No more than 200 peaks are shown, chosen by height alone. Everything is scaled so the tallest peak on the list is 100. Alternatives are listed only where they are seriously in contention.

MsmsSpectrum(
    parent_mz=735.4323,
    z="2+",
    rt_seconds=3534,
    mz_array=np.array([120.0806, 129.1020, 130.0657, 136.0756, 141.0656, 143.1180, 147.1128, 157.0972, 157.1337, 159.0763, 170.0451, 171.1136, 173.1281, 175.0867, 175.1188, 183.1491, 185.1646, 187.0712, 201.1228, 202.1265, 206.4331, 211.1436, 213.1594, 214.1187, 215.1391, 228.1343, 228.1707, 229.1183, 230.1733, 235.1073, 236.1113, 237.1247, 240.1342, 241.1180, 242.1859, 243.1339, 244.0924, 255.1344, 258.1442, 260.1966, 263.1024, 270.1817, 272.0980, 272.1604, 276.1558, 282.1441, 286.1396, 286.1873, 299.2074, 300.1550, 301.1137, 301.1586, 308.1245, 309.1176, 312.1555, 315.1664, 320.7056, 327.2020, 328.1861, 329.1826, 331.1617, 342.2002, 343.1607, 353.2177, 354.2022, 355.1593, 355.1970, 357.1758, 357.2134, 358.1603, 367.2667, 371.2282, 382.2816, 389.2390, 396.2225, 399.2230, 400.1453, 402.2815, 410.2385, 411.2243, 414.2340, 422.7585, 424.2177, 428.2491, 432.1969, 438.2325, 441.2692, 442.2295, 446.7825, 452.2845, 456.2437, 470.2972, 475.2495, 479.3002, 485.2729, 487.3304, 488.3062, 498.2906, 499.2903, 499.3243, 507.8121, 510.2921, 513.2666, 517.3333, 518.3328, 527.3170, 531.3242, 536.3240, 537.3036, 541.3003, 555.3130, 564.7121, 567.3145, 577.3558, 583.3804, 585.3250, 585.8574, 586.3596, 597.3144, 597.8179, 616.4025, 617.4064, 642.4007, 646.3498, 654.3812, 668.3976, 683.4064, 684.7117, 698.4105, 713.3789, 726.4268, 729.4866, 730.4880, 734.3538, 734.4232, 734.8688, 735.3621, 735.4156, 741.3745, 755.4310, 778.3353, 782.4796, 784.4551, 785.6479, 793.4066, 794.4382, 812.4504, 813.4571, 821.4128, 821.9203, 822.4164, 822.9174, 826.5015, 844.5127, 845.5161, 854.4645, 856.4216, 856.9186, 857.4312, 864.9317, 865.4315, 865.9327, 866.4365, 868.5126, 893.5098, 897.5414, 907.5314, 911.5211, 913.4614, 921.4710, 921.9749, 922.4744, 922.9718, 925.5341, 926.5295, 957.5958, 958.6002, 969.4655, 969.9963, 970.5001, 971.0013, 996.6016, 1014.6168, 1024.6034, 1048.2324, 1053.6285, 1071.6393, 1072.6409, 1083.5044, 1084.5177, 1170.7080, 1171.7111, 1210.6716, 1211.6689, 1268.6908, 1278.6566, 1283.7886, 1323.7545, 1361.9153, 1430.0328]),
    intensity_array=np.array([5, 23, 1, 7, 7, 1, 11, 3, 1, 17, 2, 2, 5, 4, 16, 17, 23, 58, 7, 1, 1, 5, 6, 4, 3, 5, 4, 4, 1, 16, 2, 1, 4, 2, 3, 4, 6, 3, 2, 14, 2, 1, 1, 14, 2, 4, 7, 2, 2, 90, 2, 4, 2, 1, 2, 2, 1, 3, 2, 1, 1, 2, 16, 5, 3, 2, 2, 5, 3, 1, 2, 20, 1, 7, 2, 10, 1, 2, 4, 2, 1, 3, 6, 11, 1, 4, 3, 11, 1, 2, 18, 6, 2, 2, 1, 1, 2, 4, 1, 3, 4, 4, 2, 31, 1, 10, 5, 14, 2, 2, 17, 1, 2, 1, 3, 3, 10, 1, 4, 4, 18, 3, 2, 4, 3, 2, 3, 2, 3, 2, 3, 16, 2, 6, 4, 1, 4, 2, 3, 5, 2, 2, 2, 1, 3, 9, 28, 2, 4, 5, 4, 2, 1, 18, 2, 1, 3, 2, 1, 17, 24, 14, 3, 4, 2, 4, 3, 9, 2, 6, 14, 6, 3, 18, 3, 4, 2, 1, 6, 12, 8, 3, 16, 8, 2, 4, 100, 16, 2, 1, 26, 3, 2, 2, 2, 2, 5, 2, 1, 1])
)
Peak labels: y1 147.1128, y2 260.1966, y3 389.2390, y4 517.3333, y5 616.4025, y6 729.4866, y7 844.5127, y7^2 422.7585, y8 957.5958, y8^2 479.3002, y9 1014.6168, y9^2 507.8121, y10 1071.6393, y10^2 536.3240, y11 1170.7080, y11^2 585.8574, y12 1283.7886, y12^2 642.4007, b2 187.0712, b3 300.1550, b4 399.2230, b5 456.2437, b6 513.2666, b8 741.3745, b9 854.4645, b12 1210.6716, b13 1323.7545, y1-H2O 129.1020, y2-H2O 242.1859, y3-H2O 371.2282, y4-H2O 499.3243, y7-H2O 826.5015, y8-H2O^2 470.2972, y9-H2O 996.6016, y10-H2O 1053.6285, y10-H2O^2 527.3170, y13-NH3^2 698.4105, b3-H2O 282.1441, b5-H2O 438.2325, a2 159.0763, a3 272.1604, a5 428.2491, a6 485.2729, a8 713.3789, precursor-H2O^2 726.4268, int. GL-CO 143.1180, int. VG 157.0972, int. GL 171.1136, int. LV-CO 185.1646, int. LD-CO 201.1228, int. LV 213.1594, int. VGG 214.1187, int. EL-CO 215.1391, int. GGL 228.1343, int. VK 228.1707, int. LD 229.1183, int. KE-H2O 240.1342, int. EL 243.1339, int. KE 258.1442, int. LVG 270.1817, int. GLD 286.1396, int. LVGG 327.2020, int. DIV 328.1861, int. ELV 342.2002, int. GGLD 343.1607, int. VKE 357.2134, int. LDIV 441.2692, int. LD-CO+i 202.1265, b3+i 301.1586, y4+i 518.3328, y11^2+i 586.3596, y5+i 617.4064, y6+i 730.4880, y7+i 845.5161, y8+i 958.6002, y10+i 1072.6409, y11+i 1171.7111, b12+i 1211.6689
Best hit: GELVGGLDIVKELK (very strong, 99%)
PTMs: none; Share of listed intensity explained: 59%; Bonds covered: 12 of 13; From protein: Glutaredoxin-3 (GLRX3, O76003); Location: 309-322; Protein's organism: Homo sapiens

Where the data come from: This one is from Homo sapiens. Experimental condition: clinical group: histologically normal; time: fetal; material: ovary; extract: basic reversed-phase peptide fractionation; method: basic reversed-phase fractionation, LTQ Orbitrap Elite; fraction: 22. The protease here was trypsin. Method used for fragmentation: HCD.